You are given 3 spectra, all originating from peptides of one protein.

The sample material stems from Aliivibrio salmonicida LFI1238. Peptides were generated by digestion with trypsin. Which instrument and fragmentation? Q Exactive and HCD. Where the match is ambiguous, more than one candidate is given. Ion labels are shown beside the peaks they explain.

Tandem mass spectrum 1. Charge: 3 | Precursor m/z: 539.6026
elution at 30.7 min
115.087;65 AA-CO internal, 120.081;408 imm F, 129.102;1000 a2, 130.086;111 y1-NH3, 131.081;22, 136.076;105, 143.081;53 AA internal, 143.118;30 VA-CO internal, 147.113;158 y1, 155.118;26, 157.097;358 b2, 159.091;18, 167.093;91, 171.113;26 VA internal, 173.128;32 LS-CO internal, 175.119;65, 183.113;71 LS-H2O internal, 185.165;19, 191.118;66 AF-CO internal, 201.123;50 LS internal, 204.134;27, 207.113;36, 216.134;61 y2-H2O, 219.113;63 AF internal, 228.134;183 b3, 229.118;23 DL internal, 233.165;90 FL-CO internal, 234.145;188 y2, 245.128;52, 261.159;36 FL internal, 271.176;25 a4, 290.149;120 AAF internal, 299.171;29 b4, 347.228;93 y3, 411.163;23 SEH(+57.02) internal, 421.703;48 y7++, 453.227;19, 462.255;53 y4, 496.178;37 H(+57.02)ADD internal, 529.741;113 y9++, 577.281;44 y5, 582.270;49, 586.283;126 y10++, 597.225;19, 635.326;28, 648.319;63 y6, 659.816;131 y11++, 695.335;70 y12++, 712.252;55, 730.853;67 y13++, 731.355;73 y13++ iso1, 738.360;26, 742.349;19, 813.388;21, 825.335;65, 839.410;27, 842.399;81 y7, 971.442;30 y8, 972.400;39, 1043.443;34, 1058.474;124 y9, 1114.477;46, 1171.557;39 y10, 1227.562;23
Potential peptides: {"GVAAFLSEH(+57.02)ADDLSK": "high"}

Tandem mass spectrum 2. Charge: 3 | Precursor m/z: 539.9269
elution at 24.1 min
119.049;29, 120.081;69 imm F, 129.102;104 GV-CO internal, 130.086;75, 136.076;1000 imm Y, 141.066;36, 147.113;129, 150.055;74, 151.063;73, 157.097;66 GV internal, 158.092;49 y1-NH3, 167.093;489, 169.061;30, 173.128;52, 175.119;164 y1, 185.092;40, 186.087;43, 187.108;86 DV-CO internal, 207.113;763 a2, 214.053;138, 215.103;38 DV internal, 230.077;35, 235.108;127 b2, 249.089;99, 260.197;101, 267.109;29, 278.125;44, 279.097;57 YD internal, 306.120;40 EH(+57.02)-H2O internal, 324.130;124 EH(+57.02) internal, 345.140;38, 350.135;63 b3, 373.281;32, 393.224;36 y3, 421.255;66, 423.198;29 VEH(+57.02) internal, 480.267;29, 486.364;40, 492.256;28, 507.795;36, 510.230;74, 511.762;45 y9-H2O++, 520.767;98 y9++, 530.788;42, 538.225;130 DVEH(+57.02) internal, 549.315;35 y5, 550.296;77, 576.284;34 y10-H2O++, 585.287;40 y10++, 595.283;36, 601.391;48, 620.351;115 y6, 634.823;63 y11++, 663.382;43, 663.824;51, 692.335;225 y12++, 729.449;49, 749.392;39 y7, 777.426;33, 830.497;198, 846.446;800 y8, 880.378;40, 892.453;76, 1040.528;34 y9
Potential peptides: {"AYDVEH(+57.02)PEAGVAFR": "high"}

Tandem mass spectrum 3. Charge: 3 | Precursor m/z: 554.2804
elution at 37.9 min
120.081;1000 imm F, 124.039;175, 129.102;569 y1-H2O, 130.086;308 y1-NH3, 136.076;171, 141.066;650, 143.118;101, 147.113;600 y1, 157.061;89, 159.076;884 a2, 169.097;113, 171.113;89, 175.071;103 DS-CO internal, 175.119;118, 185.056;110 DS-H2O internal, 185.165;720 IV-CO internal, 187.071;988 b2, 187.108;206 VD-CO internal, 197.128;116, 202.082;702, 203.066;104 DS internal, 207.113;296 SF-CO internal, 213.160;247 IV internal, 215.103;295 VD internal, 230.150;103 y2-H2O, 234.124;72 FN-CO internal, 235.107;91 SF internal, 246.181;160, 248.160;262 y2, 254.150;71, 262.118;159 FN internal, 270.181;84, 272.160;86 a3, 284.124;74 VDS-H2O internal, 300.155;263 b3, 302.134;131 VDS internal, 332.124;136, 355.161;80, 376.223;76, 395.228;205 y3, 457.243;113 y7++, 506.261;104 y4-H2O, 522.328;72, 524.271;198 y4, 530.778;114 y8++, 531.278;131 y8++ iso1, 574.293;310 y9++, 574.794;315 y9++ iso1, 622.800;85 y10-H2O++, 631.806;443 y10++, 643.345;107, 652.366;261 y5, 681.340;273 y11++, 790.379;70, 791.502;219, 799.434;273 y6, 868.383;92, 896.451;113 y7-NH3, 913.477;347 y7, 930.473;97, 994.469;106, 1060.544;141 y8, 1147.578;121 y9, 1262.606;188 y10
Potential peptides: {"GEIVDSFNFKEFTK": "very high"}

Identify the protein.
Thioredoxin peroxidase (VSAL_I2441, B6EK71).

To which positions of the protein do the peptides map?
GEIVDSFNFKEFTK (20-33), AYDVEHPEAGVAFR (113-126), GVAAFLSEHADDLSK (188-202).

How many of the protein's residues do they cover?
covered=43; length=202 residues; coverage=21%